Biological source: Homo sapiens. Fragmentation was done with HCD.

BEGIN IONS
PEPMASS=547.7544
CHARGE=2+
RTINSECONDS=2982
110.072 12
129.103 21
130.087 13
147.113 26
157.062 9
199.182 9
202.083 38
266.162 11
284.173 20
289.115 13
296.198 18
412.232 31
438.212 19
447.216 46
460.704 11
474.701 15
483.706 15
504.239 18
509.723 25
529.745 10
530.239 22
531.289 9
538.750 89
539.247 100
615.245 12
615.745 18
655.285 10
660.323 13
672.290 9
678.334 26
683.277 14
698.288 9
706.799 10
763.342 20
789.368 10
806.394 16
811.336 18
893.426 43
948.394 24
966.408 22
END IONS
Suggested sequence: SNSQEHGAHK
Confidence: 0.99
Other contenders: nothing close
Chemical formula: C43H67N17O17 | Calculated mass: 1093.4901 Da | Backbone bonds with an ion: 7 of 9 | Observed mass: 1093.494 Da
Peak assignments:
147.113  y1+
284.173  y2+
412.232  y4+
678.334  y6+
806.394  y7+
893.426  y8+
447.216  y8++
504.239  y9++
202.083  b2+
289.115  b3+
683.277  b6+
811.336  b8+
948.394  b9+
474.701  b9++
129.103  y1-H2O+
130.087  y1-NH3+
266.162  y2-H2O+
660.323  y6-H2O+
789.368  y7-NH3+
438.212  y8-H2O++
655.285  a6+
538.750  precursor-H2O++
539.247  precursor-NH3++
110.072  immonium H